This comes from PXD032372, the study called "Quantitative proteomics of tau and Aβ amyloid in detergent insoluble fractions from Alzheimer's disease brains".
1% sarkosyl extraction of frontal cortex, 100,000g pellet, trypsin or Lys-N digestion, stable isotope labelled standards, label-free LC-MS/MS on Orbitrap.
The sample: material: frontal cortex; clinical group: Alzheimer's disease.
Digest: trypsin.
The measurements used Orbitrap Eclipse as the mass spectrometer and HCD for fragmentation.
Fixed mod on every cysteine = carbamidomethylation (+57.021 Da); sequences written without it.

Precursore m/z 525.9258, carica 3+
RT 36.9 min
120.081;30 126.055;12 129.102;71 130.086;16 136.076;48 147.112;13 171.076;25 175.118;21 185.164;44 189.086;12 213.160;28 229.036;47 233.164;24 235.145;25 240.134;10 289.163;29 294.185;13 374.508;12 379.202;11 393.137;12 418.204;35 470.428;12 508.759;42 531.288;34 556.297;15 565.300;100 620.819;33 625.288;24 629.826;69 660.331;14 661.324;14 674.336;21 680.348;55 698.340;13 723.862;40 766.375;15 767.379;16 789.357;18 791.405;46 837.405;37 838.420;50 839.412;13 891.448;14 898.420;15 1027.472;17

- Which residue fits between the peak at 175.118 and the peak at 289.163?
  Observed 114.045, residue mass 114.043, matched to asparagine (N).

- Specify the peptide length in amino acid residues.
  Length: 13 residues.

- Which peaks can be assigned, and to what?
  565.30: y9^2; 629.83: y10^2; 680.35: y11^2; 508.76: y8^2; 723.86: y12^2; 418.20: y3; 531.29: y4; 620.82: y10-H2O^2; 289.16: y2; 175.12: y1; 1027.47: b9-H2O; 556.30: y9-H2O^2; 898.42: b8-H2O; 660.33: y5; 698.34: b6-H2O; 189.09: a2

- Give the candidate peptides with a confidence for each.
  {"ESTELRAEEIENR": "confident, 99%"}

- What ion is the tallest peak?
  Assignment for m/z 565.300: y9^2, i.e. the last 9 residues (LRAEEIENR), charge 2+.

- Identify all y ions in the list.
  y1, y2, y3, y4, y5, y8, y9, y10, y11 and y12.

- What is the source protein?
  Liprin-alpha-2 (PPFIA2, O75334), residues 672 to 684.